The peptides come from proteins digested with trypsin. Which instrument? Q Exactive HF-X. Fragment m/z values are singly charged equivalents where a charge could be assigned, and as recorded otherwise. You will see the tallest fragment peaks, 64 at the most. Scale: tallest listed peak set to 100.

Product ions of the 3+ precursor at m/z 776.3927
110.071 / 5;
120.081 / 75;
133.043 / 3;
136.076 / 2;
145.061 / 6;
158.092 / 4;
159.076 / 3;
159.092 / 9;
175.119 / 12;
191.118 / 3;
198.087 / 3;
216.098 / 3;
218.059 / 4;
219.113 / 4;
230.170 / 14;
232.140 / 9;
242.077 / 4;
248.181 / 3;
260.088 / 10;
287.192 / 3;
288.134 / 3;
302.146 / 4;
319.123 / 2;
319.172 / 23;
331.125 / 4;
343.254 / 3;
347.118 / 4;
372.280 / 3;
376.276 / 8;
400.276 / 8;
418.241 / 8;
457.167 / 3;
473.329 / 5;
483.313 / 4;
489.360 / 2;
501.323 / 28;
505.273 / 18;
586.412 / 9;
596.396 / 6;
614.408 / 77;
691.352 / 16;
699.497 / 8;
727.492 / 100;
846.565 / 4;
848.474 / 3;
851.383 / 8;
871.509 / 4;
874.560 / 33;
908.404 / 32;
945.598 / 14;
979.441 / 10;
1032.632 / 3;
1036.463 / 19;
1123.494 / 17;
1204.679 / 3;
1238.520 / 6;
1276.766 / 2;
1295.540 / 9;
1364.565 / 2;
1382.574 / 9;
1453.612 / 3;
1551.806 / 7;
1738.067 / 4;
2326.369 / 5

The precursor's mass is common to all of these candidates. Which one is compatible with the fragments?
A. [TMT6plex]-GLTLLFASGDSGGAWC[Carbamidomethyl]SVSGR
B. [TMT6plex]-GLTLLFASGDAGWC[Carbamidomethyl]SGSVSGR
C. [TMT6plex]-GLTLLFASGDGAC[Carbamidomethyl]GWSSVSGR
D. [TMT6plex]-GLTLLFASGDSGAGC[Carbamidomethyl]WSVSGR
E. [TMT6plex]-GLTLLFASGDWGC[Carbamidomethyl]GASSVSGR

The peptide is [TMT6plex]-GLTLLFASGDSGAGC[Carbamidomethyl]WSVSGR (D). b and y ions matched: 22 for A, 19 for B, 19 for C, 24 for D and 19 for E.

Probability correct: 99%
Matched peaks: b5+ at 727.49; b4+ at 614.41; imm F at 120.08; b6+ at 874.56; y8+ at 908.40; b3+ at 501.32; y3+ at 319.17; y10+ at 1036.46; y5+ at 505.27; y11+ at 1123.49; y6+ at 691.35; whole tag at 230.17; b7+ at 945.60; y1+ at 175.12; internal SGD at 260.09; y9+ at 979.44; y14+ at 1382.57; y2+ at 232.14; y13+ at 1295.54; imm W at 159.09; a4+ at 586.41; a5+ at 699.50; y4+ at 418.24; b2+ at 400.28; y7+ at 851.38; internal SG at 145.06; y12+ at 1238.52; b4-H2O+ at 596.40; a3+ at 473.33; b3-H2O+ at 483.31; y1-NH3+ at 158.09; internal ASGD at 331.13; y3-NH3+ at 302.15; internal FA at 219.11; a6+ at 846.57; internal GC[Carbamidomethyl] at 218.06; internal C[Carbamidomethyl]W at 347.12; internal SGD-H2O at 242.08; internal AS at 159.08; internal FA-CO at 191.12; b8+ at 1032.63; y15+ at 1453.61; internal ASG-H2O at 198.09; a2+ at 372.28; internal ASG at 216.10; imm C(cam) at 133.04; b1+ at 287.19; b10+ at 1204.68; y14-H2O+ at 1364.57; internal C[Carbamidomethyl]W-CO at 319.12